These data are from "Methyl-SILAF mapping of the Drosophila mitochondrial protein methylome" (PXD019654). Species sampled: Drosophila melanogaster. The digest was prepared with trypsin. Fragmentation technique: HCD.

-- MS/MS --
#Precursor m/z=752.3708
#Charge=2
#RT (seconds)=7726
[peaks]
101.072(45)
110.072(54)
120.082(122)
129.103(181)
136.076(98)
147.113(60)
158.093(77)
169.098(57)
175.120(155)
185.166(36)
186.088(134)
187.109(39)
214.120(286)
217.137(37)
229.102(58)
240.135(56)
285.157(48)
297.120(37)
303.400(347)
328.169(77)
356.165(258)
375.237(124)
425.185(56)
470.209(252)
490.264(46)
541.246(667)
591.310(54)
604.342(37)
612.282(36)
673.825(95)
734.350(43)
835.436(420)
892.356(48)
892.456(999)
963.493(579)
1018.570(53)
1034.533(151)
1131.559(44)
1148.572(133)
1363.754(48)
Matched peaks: 892.456 -> y8+, 541.246 -> b5+, 963.493 -> y9+, 835.436 -> y7+, 214.120 -> internal VN, 356.165 -> b3+, 470.209 -> b4+, 175.120 -> y1+, 1034.533 -> y10+, 186.088 -> internal NA, 1148.572 -> y11+, 375.237 -> y3+, 120.082 -> F immonium, 328.169 -> a3+, 158.093 -> y1-NH3+, 229.102 -> a2+, 591.310 -> y5+, 285.157 -> internal VNA, 490.264 -> y4+, 612.282 -> b6+
ID: C[Pyro-carbamidomethyl]IVNAAGPFTDSIR (0.70)
Precursor neutral mass: 1502.727 Da